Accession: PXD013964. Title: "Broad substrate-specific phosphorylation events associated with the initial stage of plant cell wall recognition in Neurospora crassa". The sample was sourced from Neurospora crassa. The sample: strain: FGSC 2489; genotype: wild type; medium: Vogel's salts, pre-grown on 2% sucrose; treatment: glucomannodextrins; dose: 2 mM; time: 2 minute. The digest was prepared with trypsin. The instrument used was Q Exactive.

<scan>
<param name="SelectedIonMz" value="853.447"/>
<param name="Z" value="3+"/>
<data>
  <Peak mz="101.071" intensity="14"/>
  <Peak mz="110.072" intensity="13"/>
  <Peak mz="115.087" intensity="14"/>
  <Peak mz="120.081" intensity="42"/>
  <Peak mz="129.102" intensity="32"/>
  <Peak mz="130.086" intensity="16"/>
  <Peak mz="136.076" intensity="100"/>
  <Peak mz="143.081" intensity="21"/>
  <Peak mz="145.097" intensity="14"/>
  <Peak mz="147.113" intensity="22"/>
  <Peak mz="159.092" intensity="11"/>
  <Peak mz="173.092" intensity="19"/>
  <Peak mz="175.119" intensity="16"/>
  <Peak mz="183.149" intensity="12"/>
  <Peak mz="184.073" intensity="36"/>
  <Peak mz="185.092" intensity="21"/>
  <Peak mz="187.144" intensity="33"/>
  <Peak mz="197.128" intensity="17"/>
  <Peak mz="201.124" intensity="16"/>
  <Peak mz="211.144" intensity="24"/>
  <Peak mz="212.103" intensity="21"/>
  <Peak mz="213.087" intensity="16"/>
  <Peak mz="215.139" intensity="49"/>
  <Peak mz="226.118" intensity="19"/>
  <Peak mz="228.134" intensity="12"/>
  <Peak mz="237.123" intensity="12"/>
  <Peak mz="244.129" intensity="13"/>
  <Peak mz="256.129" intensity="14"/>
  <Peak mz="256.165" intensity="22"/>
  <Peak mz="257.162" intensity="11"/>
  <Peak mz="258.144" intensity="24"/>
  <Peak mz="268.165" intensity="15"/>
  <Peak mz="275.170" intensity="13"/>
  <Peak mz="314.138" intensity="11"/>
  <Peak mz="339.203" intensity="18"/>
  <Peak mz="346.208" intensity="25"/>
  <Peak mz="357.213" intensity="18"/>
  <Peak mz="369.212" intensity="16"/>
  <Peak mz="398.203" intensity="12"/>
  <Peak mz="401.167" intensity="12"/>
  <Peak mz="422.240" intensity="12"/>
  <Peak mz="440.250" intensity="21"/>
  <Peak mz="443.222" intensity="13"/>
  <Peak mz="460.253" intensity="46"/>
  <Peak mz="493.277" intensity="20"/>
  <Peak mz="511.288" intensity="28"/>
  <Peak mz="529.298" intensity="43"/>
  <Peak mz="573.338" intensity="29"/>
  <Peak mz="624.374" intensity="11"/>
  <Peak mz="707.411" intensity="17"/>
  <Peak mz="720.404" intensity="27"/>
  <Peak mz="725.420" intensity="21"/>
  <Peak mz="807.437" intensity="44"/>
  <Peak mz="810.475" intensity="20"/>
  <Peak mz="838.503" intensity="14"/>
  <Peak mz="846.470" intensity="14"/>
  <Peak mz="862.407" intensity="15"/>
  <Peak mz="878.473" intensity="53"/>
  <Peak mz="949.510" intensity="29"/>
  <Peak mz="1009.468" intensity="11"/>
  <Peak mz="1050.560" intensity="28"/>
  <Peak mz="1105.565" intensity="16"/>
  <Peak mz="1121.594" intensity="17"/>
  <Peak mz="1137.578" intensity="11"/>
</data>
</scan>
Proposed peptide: AALTTALTISTETYATAASFLNAQK
How sure: 99%
Molecular formula: C113H184N28O39; Calculated monoisotopic mass: 2557.3275 Da; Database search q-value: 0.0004; Measured neutral mass: 2557.319 Da
Ions assigned: 101.071 -> imm Q, 115.087 -> a2, 120.081 -> imm F, 129.102 -> y1-18, 130.086 -> y1-17, 136.076 -> imm Y, 143.081 -> b2, 145.097 -> int(TA-28), 147.113 -> y1, 173.092 -> int(TA), 187.144 -> int(LT-28), 197.128 -> int(LT-18), 201.124 -> int(IS), 215.139 -> int(LT), 226.118 -> int(ATA-18), 228.134 -> int(LN), 244.129 -> int(ATA), 256.165 -> b3, 257.162 -> y2-18, 258.144 -> y2-17, 275.170 -> y2, 339.203 -> b4-18, 346.208 -> y3, 357.213 -> b4, 440.250 -> b5-18, 443.222 -> y4-17, 460.253 -> y4, 511.288 -> b6-18, 529.298 -> b6, 573.338 -> y5, 624.374 -> b7-18, 720.404 -> y6, 725.420 -> b8-18, 807.437 -> y7, 838.503 -> b9-18, 878.473 -> y8, 949.510 -> y9, 1050.560 -> y10, 1121.594 -> y11